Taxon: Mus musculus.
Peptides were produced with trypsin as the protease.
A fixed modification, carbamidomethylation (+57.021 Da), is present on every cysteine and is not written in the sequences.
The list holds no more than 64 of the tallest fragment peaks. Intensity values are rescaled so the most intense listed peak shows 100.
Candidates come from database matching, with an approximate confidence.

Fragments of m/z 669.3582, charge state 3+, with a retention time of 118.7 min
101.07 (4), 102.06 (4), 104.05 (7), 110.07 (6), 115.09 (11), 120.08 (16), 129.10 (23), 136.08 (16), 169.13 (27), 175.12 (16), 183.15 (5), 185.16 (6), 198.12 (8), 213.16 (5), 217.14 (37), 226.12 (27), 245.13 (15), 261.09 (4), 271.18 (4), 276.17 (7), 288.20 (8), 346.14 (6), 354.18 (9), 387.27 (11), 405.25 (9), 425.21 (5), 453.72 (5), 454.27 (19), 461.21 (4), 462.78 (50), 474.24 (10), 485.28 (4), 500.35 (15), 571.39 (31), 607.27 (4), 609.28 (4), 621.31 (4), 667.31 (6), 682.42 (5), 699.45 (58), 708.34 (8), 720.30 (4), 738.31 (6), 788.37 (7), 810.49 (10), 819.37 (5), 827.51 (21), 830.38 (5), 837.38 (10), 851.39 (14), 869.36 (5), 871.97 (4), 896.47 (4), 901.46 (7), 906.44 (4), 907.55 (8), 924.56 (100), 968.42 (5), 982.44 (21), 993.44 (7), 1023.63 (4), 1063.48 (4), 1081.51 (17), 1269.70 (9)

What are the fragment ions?
Imm-Q: 101.07
Imm-M: 104.05
Imm-F: 120.08
y1: 175.12
internal LV-CO: 185.16
internal PQ-CO: 198.12
internal LV: 213.16
a2: 217.14
internal PQ: 226.12
b2: 245.13
y2-NH3: 271.18
internal FK: 276.17
y2: 288.20
internal PQQ: 354.18
y3: 387.27
internal PQQA: 425.21
y8-NH3++: 454.27
y8++: 462.78
y4: 500.35
y5: 571.39
y6-NH3: 682.42
y6: 699.45
y7-NH3: 810.49
b7-NH3: 819.37
y7: 827.51
y8: 924.56
y9: 1023.63

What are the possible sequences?
IMDSFKNM[Oxidation]VPQQALVIR
P(correct): 0.99
Looks chimeric with: NRPSFDAILYYYQSGGR, charge 3, m/z 669.66; its peaks: y6 667.31, b7 788.37, y7 830.38, b8 901.46, y8 993.44